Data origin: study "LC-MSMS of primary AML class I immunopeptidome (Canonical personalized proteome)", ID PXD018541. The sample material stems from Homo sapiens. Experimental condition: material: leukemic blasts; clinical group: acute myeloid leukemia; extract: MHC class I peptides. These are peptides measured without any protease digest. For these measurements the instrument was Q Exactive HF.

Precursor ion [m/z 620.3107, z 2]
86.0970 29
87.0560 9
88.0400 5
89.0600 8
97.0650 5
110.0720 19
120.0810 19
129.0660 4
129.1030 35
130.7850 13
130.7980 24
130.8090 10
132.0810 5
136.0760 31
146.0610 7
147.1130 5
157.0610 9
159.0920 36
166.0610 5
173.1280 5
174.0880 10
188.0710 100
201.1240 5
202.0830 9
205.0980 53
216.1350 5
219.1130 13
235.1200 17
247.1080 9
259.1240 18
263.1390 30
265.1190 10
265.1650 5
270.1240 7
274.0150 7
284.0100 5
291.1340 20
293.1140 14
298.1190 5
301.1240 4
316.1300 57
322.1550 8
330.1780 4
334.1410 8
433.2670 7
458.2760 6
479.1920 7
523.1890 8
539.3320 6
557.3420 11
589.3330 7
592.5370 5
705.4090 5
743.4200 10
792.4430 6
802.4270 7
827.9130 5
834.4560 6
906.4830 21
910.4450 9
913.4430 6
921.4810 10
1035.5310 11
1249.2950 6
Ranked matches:
* NSKKVWYEW: high
Modified residues: none | Calculated mass: 1238.6084 Da | Error: -1.3 ppm | Bonds covered: 7 of 8 | Taxon: Homo sapiens | Precursor neutral mass: 1238.607 Da
Ions assigned:
87.0560  a1
136.0760  immonium Y
159.0920  immonium W
174.0880  a2
202.0830  b2
205.0980  y1
316.1300  y2-18
330.1780  b3
334.1410  y2
458.2760  b4
479.1920  y3-18
539.3320  b5-18
557.3420  b5
743.4200  b6
906.4830  b7
910.4450  y6
1035.5310  b8